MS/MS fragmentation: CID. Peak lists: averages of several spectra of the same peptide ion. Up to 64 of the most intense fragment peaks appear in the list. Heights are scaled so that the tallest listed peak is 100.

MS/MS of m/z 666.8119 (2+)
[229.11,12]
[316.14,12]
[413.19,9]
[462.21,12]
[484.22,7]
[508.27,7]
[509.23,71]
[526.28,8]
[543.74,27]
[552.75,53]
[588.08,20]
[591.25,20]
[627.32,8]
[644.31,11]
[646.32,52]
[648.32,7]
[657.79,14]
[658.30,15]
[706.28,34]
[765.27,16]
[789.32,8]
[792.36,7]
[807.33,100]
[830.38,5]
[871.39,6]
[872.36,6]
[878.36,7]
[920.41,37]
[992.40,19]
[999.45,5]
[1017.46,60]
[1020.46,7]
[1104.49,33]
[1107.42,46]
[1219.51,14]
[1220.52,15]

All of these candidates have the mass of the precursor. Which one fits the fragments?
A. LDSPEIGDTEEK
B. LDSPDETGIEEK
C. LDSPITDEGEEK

C, LDSPITDEGEEK. Per candidate, the matched b and y ions number 9 for A, 9 for B and 16 for C.

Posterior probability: 99%
Matched peaks:
229.11	b2
316.14	b3
413.19	b4
462.21	y4
508.27	b5-H2O
509.23	y9++
526.28	b5
543.74	y10-H2O++
552.75	y10++
591.25	y5
627.32	b6
657.79	prec-H2O++
658.30	prec-NH3++
706.28	y6
789.32	y7-H2O
807.33	y7
871.39	b8
920.41	y8
999.45	y9-H2O
1017.46	y9
1104.49	y10
1219.51	y11
1220.52	y11 isotope